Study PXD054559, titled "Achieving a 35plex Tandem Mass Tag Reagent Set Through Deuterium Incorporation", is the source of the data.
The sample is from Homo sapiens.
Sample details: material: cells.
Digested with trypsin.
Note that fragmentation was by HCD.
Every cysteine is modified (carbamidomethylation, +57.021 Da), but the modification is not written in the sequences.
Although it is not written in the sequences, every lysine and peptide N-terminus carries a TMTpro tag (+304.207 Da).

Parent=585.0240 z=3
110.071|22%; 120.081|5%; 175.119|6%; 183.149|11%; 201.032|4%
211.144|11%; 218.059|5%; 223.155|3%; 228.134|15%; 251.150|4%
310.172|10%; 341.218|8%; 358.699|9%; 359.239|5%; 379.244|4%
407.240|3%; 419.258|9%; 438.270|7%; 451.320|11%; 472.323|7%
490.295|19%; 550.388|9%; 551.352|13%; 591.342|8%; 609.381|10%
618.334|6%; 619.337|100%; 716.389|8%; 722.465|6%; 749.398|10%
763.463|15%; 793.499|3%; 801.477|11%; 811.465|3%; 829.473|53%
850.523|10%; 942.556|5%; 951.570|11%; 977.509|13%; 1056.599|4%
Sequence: DVTEIDILVK
Match probability: 0.80
Other candidates: nothing close
Precursor neutral mass: 1752.050 Da
Peak identities: {"451.320": "y_1+", "550.388": "y_2+", "609.381": "y_8-NH3++", "749.398": "b_4+", "977.509": "b_6+"}